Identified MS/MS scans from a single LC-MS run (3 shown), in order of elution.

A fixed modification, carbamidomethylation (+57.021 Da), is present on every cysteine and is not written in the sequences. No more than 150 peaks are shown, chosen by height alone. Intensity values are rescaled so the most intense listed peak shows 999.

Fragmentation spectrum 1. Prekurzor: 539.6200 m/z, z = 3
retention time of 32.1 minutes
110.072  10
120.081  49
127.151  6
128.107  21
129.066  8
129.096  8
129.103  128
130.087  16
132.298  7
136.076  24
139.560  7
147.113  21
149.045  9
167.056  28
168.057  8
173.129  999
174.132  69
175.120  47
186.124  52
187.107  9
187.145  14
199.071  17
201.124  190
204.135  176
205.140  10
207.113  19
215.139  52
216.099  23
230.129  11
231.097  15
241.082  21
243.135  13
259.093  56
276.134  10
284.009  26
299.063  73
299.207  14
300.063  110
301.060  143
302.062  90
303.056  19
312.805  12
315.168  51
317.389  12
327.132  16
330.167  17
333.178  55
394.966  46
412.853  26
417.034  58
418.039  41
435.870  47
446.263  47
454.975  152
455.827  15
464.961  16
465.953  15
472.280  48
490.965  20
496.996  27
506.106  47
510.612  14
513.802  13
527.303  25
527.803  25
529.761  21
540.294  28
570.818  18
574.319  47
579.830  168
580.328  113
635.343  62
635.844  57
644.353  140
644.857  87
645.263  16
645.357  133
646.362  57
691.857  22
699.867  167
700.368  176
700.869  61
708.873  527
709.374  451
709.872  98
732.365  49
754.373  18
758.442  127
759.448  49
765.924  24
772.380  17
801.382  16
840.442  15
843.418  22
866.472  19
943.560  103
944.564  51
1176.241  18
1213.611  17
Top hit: SLEESQGKIAQLEGK
Match probability: 0.90
Alternatives: n/a
Assigned peaks: 129.103 [y1-H2O] | 130.087 [y1-NH3] | 147.113 [y1] | 173.129 [a2] | 174.132 [a2 M+1] | 186.124 [y2-H2O] | 187.107 [y2-NH3] | 201.124 [b2] | 204.135 [y2] | 205.140 [y2 M+1] | 215.139 [internal LE-CO] | 216.099 [internal SQ] | 231.097 [internal EE-CO] | 241.082 [internal EE-H2O] | 243.135 [internal LE] | 259.093 [internal EE] | 299.207 [internal GKI] | 315.168 [y3-H2O] | 330.167 [b3] | 333.178 [y3] | 446.263 [y4] | 472.280 [y9²⁺] | 510.612 [y14³⁺] | 527.303 [y10-H2O²⁺] | 527.803 [y10-NH3²⁺] | 570.818 [y11-H2O²⁺] | 574.319 [y5] | 579.830 [y11²⁺] | 580.328 [y11²⁺ M+1] | 635.343 [y12-H2O²⁺] | 635.844 [y12-H2O²⁺ M+1] | 644.353 [y12²⁺] | 644.857 [y12²⁺ M+1] | 645.357 [y12²⁺ M+2] | 699.867 [y13-H2O²⁺] | 700.368 [y13-H2O²⁺ M+1] | 700.869 [y13-H2O²⁺ M+2] | 708.873 [y13²⁺] | 709.374 [y13²⁺ M+1] | 709.872 [y13²⁺ M+2] | 758.442 [y7] | 759.448 [y7 M+1] | 943.560 [y9] | 944.564 [y9 M+1]

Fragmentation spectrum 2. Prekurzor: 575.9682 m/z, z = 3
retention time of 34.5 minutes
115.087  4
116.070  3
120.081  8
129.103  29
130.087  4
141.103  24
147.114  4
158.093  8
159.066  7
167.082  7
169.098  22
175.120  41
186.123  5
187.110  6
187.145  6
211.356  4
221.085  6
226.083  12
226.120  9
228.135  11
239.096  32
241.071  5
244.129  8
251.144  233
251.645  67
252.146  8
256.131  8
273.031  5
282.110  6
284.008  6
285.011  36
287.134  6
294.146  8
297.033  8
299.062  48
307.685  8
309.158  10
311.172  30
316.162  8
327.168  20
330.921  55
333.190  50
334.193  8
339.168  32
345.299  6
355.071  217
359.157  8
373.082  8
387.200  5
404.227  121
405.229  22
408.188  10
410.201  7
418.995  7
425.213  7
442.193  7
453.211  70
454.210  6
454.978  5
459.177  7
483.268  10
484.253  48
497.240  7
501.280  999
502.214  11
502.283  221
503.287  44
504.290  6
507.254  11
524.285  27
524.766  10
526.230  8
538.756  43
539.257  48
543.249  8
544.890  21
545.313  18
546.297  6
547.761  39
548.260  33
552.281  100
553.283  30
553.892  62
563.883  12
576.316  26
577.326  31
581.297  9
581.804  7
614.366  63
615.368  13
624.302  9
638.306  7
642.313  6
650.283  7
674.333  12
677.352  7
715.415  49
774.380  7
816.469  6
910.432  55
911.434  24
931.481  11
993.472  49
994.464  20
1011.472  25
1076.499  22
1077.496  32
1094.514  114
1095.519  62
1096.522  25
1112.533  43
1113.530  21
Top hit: (pyro)-QNLNVDKDTTLPASAR
Match probability: 0.99
Alternatives: n/a
Assigned peaks: 141.103 [internal PA-CO] | 158.093 [y1-NH3] | 169.098 [internal PA] | 175.120 [y1] | 226.083 [b2] | 228.135 [internal NL] | 244.129 [internal DK] | 251.144 [y5²⁺] | 251.645 [y5²⁺ M+1] | 252.146 [y5²⁺ M+2] | 256.131 [internal PAS] | 307.685 [y6²⁺] | 311.172 [a3] | 316.162 [y3-NH3] | 327.168 [internal PASA] | 333.190 [y3] | 334.193 [y3 M+1] | 339.168 [b3] | 359.157 [internal DKD] | 387.200 [y4-NH3] | 404.227 [y4] | 405.229 [y4 M+1] | 425.213 [a4] | 453.211 [b4] | 454.210 [b4 M+1] | 483.268 [y5-H2O] | 484.253 [y5-NH3] | 497.240 [b9-H2O²⁺] | 501.280 [y5] | 502.283 [y5 M+1] | 503.287 [y5 M+2] | 504.290 [y5 M+3] | 524.285 [a5] | 547.761 [b10-H2O²⁺] | 548.260 [b10-H2O²⁺ M+1] | 552.281 [b5] | 553.283 [b5 M+1] | 614.366 [y6] | 615.368 [y6 M+1] | 650.283 [b6-NH3] | 715.415 [y7] | 816.469 [y8] | 910.432 [b8] | 911.434 [b8 M+1] | 931.481 [y9] | 993.472 [b9-H2O] | 1011.472 [b9] | 1094.514 [b10-H2O] | 1095.519 [b10-H2O M+1] | 1096.522 [b10-H2O M+2] | 1112.533 [b10] | 1113.530 [b10 M+1]

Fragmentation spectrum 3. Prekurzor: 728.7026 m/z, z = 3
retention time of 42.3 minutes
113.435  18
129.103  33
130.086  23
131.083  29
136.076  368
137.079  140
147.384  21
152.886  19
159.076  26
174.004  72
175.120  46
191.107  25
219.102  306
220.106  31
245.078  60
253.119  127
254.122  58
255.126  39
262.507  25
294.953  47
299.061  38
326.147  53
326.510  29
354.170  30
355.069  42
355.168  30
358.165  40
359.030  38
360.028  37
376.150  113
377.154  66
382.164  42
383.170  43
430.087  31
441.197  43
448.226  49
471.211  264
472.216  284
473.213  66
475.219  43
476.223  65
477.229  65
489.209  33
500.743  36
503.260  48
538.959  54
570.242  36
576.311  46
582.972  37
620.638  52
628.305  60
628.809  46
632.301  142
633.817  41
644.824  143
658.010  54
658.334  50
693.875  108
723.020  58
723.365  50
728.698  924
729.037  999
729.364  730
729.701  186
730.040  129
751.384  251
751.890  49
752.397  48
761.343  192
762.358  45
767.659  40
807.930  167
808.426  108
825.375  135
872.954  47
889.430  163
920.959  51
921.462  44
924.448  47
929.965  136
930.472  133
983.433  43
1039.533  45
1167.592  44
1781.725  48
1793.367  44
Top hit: (pyro)-QTLDELDKLQQKEEQAER
Match probability: 0.99
Alternatives: n/a
Assigned peaks: 175.120 [y1] | 358.165 [internal LDE] | 441.197 [b4] | 500.743 [y8-NH3²⁺] | 503.260 [y4] | 570.242 [b5] | 632.301 [y5] | 658.010 [y16³⁺] | 693.875 [y11²⁺] | 723.020 [precursor-NH3³⁺] | 728.698 [precursor³⁺] | 729.037 [precursor³⁺ M+1] | 751.384 [y12²⁺] | 751.890 [y12²⁺ M+1] | 752.397 [y12²⁺ M+2] | 761.343 [y6] | 807.930 [y13²⁺] | 808.426 [y13²⁺ M+1] | 889.430 [y7] | 920.959 [y15-H2O²⁺] | 921.462 [y15-H2O²⁺ M+1] | 929.965 [y15²⁺] | 930.472 [y15²⁺ M+1] | 1039.533 [b9] | 1167.592 [b10]

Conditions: This one is from Homo sapiens. The peptides come from proteins digested with trypsin. Fragmentation | HCD.